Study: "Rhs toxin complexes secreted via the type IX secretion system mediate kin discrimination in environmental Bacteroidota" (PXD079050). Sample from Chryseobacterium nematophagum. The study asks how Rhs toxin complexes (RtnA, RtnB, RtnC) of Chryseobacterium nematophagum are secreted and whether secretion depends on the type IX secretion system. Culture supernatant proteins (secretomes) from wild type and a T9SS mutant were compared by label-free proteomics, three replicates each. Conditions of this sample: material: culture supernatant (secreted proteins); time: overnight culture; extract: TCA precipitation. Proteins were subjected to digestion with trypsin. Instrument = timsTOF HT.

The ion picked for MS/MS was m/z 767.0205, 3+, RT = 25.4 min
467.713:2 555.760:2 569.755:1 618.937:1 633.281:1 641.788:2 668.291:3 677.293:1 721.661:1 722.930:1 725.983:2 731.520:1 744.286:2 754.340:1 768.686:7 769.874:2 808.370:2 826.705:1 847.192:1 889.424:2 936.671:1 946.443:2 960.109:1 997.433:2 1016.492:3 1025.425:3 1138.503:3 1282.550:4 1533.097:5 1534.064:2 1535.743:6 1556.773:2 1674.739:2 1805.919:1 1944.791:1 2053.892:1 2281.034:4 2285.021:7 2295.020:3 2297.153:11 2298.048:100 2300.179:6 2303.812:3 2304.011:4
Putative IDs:
- VGGDRDAHGC(cam)IGSAGYTYSQ(deam)VK (likely)
Annotated peaks: b11++ 569.755 | b13-NH3++ 633.281 | b13++ 641.788 | b14-H2O++ 668.291 | b14++ 677.293 | b8+ 808.370 | y7+ 889.424 | y8+ 946.443 | b10+ 1025.425 | b11+ 1138.503 | b13+ 1282.550 | b17+ 1674.739 | b20+ 2053.892